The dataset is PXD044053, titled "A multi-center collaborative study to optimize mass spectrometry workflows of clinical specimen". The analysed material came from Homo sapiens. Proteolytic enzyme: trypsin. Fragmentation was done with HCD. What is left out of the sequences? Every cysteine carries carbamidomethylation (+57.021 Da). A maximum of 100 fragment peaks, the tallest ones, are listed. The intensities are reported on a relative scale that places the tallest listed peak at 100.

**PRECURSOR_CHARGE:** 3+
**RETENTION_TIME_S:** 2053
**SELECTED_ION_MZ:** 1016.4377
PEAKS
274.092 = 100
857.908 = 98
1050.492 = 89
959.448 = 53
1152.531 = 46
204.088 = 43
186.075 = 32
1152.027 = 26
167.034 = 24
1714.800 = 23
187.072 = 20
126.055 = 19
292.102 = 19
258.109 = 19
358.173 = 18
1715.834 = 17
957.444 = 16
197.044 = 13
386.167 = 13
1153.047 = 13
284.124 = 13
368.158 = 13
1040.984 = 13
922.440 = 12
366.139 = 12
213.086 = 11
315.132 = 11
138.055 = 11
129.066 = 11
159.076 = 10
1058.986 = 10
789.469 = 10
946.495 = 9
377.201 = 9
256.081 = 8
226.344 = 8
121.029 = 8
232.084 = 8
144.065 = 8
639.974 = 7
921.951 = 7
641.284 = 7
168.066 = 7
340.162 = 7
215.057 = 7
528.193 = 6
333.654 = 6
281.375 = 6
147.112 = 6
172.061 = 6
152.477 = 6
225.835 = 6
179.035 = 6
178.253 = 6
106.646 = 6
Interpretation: no reliable match
Precursor neutral mass: 3046.291 Da